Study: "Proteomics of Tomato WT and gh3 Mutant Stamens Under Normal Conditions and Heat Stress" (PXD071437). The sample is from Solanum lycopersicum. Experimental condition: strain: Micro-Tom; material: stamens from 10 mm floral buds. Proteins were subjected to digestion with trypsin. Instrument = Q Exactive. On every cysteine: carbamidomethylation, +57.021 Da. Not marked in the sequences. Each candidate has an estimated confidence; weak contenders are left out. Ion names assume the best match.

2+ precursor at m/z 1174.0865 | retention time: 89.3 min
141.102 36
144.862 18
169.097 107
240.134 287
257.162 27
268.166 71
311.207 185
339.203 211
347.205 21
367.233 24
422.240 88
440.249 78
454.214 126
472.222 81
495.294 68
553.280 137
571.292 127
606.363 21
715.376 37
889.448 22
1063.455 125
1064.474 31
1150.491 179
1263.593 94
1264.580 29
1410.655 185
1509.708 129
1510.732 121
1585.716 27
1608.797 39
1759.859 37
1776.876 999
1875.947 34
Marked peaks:
ion	m/z
int PA-CO	141.102
int PA	169.097
int PAA	240.134
int AVP	268.166
int PAAV	339.203
y3	347.205
int VPAV	367.233
b5-H2O	454.214
b5	472.222
b6-H2O	553.280
b6	571.292
y10	1063.455
y11	1150.491
y12	1263.593
y13	1410.655
y14	1509.708
y15	1608.797
y17-NH3	1759.859
y17	1776.876
y18	1875.947
Proposed sequence: TMPAAVPAVVFLSGGQSEEEATR
P(correct): 90%
Chemical formula: C101H163N27O35S | Theoretical neutral mass: 2346.1526 Da | Error: +2.5 ppm | Share of listed intensity explained: 80% | Backbone bonds with an ion: 9 of 22 | Organism: Solanum lycopersicum